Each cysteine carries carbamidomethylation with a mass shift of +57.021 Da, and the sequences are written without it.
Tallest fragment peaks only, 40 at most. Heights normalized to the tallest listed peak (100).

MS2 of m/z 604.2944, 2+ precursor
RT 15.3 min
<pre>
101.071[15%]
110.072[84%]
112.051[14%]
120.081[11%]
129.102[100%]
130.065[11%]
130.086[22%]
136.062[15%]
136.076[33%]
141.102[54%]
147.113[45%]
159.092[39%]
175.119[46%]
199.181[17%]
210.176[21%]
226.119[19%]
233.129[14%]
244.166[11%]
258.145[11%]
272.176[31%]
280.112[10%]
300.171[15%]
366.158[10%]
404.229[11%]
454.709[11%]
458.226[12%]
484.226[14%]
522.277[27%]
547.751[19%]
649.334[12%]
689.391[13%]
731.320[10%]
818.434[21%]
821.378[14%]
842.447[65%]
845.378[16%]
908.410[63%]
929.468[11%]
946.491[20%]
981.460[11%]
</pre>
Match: IWSGDKDCVK
Probability: 99%
PTMs: only the fixed ones
Monoisotopic mass: 1206.5703 Da
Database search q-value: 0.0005
Neutral mass: 1206.574 Da
Specificity: one end was not made by the enzyme
Matched peaks: y1-H2O+ at 129.102, y1-NH3+ at 130.086, y1+ at 147.113, immonium W at 159.092, a2+ at 272.176, b2+ at 300.171, y8++ at 454.709, y9++ at 547.751, y5+ at 649.334, y7+ at 821.378, y8+ at 908.410

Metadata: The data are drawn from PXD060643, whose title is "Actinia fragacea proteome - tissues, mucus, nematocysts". The specimen is from Actinia fragacea. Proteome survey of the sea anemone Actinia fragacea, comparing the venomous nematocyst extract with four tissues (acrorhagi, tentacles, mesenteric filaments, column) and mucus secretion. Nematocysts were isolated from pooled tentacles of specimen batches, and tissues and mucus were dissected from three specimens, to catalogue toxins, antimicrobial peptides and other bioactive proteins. Conditions of this sample: extract: SDT buffer protein extract, trypsin digest. Protease for the digest: trypsin. Precursors were fragmented using HCD; instrument: Q Exactive HF.